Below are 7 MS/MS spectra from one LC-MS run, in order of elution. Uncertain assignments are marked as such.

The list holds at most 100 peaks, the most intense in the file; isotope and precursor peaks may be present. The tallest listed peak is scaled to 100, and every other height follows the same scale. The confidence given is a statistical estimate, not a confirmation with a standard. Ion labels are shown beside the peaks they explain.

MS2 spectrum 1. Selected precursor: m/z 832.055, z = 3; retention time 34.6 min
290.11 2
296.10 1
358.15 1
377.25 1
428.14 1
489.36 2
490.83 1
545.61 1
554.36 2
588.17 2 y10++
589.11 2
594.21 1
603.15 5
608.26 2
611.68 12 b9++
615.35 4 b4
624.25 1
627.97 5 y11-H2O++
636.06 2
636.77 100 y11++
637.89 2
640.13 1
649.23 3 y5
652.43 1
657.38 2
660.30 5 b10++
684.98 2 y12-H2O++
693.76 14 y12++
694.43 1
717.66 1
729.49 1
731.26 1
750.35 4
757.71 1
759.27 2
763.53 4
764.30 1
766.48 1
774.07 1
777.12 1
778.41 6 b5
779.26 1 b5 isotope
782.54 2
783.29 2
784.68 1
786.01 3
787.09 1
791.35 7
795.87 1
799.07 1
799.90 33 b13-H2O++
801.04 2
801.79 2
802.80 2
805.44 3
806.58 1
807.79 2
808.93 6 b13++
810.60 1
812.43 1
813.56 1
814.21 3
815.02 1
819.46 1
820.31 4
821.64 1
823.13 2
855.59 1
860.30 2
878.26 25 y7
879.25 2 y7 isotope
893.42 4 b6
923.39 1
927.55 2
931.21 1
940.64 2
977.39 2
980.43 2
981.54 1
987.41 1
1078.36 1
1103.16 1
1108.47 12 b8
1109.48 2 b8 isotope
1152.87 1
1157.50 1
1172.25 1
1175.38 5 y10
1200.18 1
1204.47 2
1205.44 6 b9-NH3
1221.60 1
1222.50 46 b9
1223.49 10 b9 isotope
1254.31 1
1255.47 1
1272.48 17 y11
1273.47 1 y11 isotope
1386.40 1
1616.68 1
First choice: (tmt)-QSGLYDSQNPPTVN(deam)NC(cam)AQDR [70%] or (tmt)-QSGLYDSQNPPTVNN(deam)C(cam)AQDR [25%]
The doubt is over which residue is modified.

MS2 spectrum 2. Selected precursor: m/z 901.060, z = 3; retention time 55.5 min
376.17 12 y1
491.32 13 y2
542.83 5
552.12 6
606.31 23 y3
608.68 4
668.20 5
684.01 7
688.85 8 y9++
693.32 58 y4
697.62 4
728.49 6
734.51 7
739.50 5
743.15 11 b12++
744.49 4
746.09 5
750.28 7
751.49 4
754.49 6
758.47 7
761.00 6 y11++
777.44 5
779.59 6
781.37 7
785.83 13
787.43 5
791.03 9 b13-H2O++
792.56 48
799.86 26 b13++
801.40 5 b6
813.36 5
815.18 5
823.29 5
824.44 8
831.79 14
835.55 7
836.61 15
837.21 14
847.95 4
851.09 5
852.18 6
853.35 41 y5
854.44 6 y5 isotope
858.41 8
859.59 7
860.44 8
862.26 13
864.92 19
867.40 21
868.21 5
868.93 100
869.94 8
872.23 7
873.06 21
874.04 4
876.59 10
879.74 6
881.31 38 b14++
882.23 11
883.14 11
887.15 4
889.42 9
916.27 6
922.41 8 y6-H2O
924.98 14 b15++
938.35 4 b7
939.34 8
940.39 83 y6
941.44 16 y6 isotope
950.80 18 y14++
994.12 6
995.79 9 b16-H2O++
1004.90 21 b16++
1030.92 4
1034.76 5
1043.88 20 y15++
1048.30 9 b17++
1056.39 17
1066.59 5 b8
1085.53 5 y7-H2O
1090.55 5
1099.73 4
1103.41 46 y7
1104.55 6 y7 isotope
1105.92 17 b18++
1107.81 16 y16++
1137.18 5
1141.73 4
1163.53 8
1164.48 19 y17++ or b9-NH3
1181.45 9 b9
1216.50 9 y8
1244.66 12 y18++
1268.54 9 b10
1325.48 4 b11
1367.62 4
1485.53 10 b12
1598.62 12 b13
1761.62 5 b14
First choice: VNC(cam)IQWHQDSGC(cam)LYSC(cam)SDDK(tmt) [99%]
PTMs: carbamidomethylation on C3, carbamidomethylation on C12, carbamidomethylation on C16 and a TMT 6/10/11-plex tag on K20; Formula: C109[13C]4H170N31[15N]O39S3; Calculated monoisotopic mass: 2700.1570 Da; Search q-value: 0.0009

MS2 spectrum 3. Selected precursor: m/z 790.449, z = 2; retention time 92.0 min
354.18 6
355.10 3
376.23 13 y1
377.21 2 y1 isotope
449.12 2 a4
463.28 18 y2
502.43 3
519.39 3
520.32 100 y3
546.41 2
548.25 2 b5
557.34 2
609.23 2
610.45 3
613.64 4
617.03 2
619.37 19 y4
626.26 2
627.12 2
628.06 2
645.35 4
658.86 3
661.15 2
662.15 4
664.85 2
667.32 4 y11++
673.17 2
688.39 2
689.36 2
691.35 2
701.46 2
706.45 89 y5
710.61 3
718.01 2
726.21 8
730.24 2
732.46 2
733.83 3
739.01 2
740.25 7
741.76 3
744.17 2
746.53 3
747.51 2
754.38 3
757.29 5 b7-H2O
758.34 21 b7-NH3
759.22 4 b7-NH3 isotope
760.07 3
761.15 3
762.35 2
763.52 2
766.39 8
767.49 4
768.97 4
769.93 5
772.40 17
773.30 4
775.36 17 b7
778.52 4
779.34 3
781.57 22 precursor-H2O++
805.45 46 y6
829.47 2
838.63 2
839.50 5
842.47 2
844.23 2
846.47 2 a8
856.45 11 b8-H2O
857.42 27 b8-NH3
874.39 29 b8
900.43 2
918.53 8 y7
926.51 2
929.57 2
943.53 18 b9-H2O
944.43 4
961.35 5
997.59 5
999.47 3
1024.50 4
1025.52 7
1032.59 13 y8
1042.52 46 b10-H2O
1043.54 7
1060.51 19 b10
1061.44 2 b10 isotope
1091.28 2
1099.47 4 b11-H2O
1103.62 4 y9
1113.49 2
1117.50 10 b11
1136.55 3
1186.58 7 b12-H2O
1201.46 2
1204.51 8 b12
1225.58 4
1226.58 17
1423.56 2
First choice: VFTEANLVSVGSK(tmt) [99%]
PTMs: a TMT 6/10/11-plex tag on K13; Formula: C68[13C]4H119N16[15N]O22; Calculated monoisotopic mass: 1578.8820 Da; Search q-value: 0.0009

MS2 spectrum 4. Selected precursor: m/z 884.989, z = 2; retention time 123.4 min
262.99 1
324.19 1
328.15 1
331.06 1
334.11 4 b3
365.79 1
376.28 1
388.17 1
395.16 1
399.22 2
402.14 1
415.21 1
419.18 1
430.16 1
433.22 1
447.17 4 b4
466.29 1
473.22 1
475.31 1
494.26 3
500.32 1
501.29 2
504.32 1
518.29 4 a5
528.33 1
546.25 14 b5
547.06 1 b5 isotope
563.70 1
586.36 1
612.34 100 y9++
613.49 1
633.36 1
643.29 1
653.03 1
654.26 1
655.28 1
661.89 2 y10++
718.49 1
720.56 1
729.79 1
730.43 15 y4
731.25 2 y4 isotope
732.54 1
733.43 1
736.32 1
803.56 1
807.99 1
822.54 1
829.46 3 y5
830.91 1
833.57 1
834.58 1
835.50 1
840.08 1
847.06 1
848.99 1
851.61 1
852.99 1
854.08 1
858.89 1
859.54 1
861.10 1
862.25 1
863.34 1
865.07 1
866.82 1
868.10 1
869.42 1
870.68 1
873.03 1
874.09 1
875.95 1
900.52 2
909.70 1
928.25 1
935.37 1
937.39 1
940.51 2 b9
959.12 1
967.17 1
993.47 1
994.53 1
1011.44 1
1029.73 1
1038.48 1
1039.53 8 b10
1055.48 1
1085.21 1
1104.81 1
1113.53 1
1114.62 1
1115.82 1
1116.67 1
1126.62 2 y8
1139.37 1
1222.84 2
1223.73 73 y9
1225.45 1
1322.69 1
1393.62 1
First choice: AFDLVPPEAVPEQK(tmt) [99%]
PTMs: a TMT 6/10/11-plex tag on K14; Formula: C79[13C]4H130N17[15N]O24; Calculated monoisotopic mass: 1767.9610 Da; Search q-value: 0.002

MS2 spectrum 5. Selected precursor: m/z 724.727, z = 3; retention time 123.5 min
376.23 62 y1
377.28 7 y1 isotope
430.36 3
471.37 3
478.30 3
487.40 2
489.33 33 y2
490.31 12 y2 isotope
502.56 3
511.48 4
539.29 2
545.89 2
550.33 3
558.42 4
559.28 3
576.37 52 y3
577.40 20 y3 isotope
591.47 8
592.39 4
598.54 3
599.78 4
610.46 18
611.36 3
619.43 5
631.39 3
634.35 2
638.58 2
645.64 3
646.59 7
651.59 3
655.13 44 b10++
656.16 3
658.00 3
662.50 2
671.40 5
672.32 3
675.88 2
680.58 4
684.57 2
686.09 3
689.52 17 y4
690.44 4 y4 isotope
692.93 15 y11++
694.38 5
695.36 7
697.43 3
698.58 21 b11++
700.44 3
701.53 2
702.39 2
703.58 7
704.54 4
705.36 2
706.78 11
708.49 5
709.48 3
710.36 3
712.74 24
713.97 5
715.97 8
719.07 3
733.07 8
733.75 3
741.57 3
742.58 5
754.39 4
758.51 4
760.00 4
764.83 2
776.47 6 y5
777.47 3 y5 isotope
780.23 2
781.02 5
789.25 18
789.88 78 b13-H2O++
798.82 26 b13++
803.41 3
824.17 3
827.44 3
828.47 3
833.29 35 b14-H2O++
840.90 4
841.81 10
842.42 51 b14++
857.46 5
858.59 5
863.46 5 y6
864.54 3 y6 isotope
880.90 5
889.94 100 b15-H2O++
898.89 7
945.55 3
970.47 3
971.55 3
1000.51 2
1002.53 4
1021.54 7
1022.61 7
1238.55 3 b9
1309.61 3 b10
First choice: (tmt)-INSEN(deam)SFSEASSLSLK(tmt) [50%] or (tmt)-IN(deam)SENSFSEASSLSLK(tmt) [20%] or (tmt)-INSENSFSEASSLSLK(tmt) picked at isotope +1 [15%]
Deamidation and a 13C precursor both add about 1 Da.

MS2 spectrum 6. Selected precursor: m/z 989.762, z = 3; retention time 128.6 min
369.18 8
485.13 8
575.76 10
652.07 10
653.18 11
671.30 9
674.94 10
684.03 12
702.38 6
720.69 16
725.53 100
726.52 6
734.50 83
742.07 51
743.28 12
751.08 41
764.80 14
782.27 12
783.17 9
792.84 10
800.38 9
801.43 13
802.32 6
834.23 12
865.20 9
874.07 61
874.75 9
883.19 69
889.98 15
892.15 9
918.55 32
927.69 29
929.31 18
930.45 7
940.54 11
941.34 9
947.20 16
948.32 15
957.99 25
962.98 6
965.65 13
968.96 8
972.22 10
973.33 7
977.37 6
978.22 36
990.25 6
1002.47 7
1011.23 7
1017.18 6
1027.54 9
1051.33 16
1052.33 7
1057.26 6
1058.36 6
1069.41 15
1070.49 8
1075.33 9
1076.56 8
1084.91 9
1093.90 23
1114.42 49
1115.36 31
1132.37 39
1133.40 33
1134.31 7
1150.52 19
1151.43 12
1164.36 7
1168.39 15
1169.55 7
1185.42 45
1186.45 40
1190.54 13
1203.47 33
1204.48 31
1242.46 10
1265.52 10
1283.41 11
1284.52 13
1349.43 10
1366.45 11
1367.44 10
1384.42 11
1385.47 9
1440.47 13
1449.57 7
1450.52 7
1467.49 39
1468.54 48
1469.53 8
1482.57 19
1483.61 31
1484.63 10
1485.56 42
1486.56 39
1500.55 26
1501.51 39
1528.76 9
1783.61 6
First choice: unassigned

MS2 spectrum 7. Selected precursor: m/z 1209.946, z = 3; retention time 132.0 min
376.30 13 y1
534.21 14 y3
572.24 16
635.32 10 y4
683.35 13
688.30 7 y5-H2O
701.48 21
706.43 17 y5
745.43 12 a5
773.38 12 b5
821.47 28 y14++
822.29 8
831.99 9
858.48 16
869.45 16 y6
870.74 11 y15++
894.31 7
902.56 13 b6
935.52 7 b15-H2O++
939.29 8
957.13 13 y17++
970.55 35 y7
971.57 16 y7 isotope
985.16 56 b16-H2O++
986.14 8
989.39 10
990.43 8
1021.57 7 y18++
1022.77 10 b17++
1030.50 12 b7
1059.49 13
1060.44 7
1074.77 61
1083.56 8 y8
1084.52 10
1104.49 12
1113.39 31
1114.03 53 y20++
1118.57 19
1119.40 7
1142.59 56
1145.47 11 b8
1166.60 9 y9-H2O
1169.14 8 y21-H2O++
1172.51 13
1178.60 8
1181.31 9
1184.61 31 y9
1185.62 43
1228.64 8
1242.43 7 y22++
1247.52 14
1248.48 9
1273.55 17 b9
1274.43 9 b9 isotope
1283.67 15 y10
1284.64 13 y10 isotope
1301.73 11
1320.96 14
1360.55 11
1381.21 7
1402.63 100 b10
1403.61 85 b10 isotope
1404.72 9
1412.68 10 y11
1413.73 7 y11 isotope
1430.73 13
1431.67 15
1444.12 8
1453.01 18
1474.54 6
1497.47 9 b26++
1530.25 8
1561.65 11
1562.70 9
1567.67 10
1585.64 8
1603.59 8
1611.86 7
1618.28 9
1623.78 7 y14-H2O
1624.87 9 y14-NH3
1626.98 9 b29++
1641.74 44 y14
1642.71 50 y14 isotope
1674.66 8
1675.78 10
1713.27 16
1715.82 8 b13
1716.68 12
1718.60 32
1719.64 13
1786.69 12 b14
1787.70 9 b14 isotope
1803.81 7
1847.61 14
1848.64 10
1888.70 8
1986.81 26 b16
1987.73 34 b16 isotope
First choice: (tmt)-VIETTEQDQEPSEATVGN(deam)GEVTLTYATGTK(tmt) [70%]

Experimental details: The sample was prepared from Homo sapiens. Recorded for this sample: run type: fraction series; strain: Jurkat; material: cells; health: T-cell acute lymphoblastic leukemia cell line; time: 4 hours; tmt channels: vehicle (DMSO) x3, ALV1 1 µM, ALV2 1 µM; fraction: 1. The digest was prepared with trypsin. Note that the data were acquired on Orbitrap Fusion Lumos with CID fragmentation. Fragment masses are of low resolution, good to about 0.5 m/z.